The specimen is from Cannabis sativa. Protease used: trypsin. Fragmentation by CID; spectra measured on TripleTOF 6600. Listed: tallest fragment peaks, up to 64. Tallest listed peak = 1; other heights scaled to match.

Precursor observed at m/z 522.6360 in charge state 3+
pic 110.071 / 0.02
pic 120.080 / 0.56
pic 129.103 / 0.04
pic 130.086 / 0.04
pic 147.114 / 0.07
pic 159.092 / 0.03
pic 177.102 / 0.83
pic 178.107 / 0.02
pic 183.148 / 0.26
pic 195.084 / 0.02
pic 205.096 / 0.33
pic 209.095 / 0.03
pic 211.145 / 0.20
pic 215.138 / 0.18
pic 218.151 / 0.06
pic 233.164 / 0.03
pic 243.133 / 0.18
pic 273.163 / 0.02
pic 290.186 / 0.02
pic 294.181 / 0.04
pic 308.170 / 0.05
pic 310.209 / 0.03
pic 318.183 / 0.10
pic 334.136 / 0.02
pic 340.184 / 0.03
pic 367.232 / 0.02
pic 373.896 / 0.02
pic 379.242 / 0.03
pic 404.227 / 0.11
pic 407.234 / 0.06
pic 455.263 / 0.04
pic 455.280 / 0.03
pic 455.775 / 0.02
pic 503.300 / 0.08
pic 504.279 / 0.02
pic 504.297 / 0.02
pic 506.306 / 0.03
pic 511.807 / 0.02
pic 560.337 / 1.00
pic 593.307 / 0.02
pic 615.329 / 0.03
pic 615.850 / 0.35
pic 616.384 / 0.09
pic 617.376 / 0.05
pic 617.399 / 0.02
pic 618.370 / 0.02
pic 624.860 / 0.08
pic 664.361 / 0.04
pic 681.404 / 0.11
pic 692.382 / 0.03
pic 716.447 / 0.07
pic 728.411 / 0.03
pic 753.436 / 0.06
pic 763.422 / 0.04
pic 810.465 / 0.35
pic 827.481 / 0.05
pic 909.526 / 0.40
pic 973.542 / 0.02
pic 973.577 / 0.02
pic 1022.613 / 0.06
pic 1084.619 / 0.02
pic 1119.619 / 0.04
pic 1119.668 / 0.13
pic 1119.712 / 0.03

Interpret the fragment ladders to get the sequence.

Neutral mass 1564.886 Da (precursor m/z 522.6360, 3+).

The y series is read from the C-terminus and starts from water plus a proton (19.018):
y1 147.114: +128.096 = K
y2 218.151: +71.037 = A
y3 404.227: +186.076 = W
y4 503.300: +99.073 = V
y5 616.384: +113.084 = L/I
y6 753.436: +137.052 = H
y7 810.465: +57.029 = G
y8 909.526: +99.061 = V
y9 1022.613: +113.087 = L/I
y10 1119.668: +97.055 = P
The gap from the last y ion to the whole peptide (MH+) is 446.23, which corresponds to a gap that this step does not resolve

The b ladder begins at 1.007 (a proton) and is read from the N-terminus:
b2 205.096: +204.089 = a gap (could be F + G, in either order)
b3 318.183: +113.087 = L/I

The complement of y 1119.668 lies 129.05 from b 318.183: E

That gives <204.089>LEPLVGHLVWAK; these steps do not settle the rest. Leu and Ile weigh the same, so both are written L.

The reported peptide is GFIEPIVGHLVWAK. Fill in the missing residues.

The gap of 204.089 is GF, calculated 204.090.
Whole peptide: calculated 1564.877 Da, measured 1564.886.

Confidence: very high, 99%
Identified fragments: [(147.114, "y1"), (218.151, "y2"), (404.227, "y3"), (503.300, "y4"), (616.384, "y5"), (753.436, "y6"), (810.465, "y7"), (909.526, "y8"), (455.263, "y8 2+"), (1022.613, "y9"), (511.807, "y9 2+"), (1119.668, "y10"), (560.337, "y10 2+"), (624.860, "y11 2+"), (681.404, "y12 2+"), (205.096, "b2"), (318.183, "b3"), (129.103, "y1-H2O"), (130.086, "y1-NH3"), (615.850, "y11-H2O 2+"), (177.102, "a2"), (290.186, "a3"), (183.148, "int. PI-CO"), (211.145, "int. PI"), (215.138, "int. IE-CO"), (243.133, "int. IE"), (308.170, "int. GHL"), (340.184, "int. IEP"), (367.232, "int. PIVG"), (504.297, "int. PIVGH"), (617.376, "int. PIVGHL"), (110.071, "imm. H"), (120.080, "imm. F"), (159.092, "imm. W"), (178.107, "a2 13C")]